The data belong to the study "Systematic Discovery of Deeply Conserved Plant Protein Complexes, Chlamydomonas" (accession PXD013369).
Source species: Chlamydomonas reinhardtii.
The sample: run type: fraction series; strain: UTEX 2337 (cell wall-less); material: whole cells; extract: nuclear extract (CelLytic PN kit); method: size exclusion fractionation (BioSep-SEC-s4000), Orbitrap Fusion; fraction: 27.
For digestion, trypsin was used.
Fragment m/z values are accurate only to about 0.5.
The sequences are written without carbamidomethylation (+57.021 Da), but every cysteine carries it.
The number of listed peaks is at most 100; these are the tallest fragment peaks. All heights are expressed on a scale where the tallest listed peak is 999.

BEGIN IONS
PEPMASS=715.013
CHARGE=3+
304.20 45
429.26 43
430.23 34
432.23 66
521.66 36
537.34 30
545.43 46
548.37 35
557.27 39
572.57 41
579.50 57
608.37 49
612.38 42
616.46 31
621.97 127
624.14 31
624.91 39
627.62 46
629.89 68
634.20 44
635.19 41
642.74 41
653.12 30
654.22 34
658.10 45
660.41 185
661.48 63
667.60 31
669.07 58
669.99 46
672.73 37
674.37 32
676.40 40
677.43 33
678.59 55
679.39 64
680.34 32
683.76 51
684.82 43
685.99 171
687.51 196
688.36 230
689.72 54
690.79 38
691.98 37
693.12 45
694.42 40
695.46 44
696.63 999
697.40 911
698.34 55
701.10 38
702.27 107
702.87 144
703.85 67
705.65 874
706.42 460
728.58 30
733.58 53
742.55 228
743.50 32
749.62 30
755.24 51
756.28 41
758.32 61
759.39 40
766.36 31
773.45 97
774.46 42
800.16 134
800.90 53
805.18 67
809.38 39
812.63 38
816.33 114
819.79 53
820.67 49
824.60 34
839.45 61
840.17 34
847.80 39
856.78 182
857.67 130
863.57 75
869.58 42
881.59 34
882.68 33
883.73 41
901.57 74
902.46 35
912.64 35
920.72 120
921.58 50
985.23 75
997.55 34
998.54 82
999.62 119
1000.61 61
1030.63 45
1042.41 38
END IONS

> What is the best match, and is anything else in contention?
RPAWTPDMSAEQLDLQER [near certain]

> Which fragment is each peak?
304.20: y2, 432.23: y3, 545.43: y4, 612.38: b5, 621.97: b11++, 660.41: y5, 661.48: y5 isotope, 685.99: b12++, 742.55: b13++, 773.45: y6, 774.46: y6 isotope, 800.16: b14++, 824.60: b7, 856.78: b15++, 920.72: b16++, 1030.63: y8

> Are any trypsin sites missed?
Zero.

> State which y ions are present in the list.
y2, y3, y4, y5, y6 and y8.

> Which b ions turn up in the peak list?
b5, b7, b11, b12, b13, b14, b15 and b16.